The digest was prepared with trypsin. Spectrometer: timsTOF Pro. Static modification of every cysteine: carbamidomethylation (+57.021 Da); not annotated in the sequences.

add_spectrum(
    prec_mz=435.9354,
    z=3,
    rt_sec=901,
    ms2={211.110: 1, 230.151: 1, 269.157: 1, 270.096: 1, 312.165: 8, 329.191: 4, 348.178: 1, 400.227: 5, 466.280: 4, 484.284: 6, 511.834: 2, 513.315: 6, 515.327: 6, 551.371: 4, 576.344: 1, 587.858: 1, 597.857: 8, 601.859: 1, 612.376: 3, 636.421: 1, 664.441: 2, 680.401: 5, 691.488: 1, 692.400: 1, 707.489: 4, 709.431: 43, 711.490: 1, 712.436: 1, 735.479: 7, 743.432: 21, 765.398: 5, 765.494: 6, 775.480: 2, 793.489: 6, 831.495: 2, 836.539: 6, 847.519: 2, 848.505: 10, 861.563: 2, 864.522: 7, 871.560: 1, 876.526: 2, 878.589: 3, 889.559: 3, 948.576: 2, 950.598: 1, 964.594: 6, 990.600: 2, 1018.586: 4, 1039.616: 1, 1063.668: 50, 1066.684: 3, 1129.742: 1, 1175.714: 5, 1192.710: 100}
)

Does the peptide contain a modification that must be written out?
No reportable modification.

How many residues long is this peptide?
It contains 12 residues.

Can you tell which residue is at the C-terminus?
The residue is arginine (R).

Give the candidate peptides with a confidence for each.
IEVVRPVIAPGR (0.99)

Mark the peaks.
- y(3)-NH3, 312.17
- y(3), 329.19
- y(4), 400.23
- EVVR internal, 484.28
- y(5), 513.32
- y(11)-H2O²⁺, 587.86
- y(6), 612.38
- y(7)-NH3, 692.40
- y(7), 709.43
- a(7), 765.49
- b(7)-H2O, 775.48
- b(7), 793.49
- y(8)-NH3, 848.51
- y(9), 964.59
- y(10), 1063.67
- y(11), 1192.71

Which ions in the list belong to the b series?
b7.

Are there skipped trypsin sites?
Missed cleavages: none.

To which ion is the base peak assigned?
m/z 1192.710 is y(11): the last 11 residues (EVVRPVIAPGR), charge 1+.